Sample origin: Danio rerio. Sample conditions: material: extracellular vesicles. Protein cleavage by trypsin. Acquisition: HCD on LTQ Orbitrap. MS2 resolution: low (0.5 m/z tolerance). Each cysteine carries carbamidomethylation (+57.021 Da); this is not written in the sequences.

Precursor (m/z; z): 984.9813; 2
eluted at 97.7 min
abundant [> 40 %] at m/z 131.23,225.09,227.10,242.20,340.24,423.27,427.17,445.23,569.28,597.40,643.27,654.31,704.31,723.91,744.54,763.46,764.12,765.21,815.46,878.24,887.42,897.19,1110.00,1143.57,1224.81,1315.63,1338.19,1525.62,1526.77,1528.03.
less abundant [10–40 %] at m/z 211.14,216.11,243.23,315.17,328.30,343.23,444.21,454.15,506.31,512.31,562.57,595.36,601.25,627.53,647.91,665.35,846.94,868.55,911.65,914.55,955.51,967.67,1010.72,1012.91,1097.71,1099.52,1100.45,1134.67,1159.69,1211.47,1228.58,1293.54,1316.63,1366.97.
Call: LQSDPLSENVAAFSFESK 0.90
Formula: C87H133N21O31
Calculated mass: 1967.9476 Da
Matched intensity: 28%
Backbone bonds with an ion: 8 of 17
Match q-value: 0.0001
Observed mass: 1967.948 Da
Stretches of unproven order: L1-Q2, S3-D4, P5-L6, N9-A11, S14-K18
Peak identities:
225.09 b2-NH3
242.20 b2
427.17 b4-NH3
444.21 b4
597.40 y5
654.31 b6
744.54 y6
763.46 y14^2
815.46 y7
1099.52 y10
1211.47 y11-NH3
1228.58 y11
1315.63 y12
1316.63 y12 13C
1525.62 y14